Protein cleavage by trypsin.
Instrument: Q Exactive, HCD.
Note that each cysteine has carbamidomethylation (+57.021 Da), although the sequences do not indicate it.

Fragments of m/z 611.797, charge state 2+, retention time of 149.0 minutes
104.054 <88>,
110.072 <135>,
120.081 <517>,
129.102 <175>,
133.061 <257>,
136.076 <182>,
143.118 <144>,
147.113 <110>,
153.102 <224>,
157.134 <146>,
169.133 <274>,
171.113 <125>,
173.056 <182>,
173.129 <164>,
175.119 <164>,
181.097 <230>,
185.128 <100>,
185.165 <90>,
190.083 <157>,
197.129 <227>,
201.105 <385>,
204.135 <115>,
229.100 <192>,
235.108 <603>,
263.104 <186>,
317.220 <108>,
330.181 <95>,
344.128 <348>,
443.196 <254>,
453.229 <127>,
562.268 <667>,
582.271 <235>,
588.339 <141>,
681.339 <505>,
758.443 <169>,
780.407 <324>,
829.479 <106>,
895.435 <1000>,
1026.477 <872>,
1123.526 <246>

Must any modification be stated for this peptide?
No, there is none to report.

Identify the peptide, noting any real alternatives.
{"VPMDVVEFMR": "90%"}

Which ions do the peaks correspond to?
104.054: immonium M
120.081: immonium F
169.133: a(2)
175.119: y(1)
197.129: b(2)
201.105: int. PM-CO
229.100: int. PM
344.128: int. PMD
443.196: b(4)
453.229: y(3)
562.268: y(9)²⁺
582.271: y(4)
681.339: y(5)
780.407: y(6)
895.435: y(7)
1026.477: y(8)
1123.526: y(9)

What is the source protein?
Large ribosomal subunit protein bL9m (LOC121107538, A0A8V1AGX4, Gallus gallus), residues 209 to 218.

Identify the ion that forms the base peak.
Identity of m/z 895.435: y(7) - the last 7 residues (DVVEFMR), charge 1+.

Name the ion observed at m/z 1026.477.
m/z: 1026.477 | Ion: y(8) | Description: the last 8 residues (MDVVEFMR), charge 1+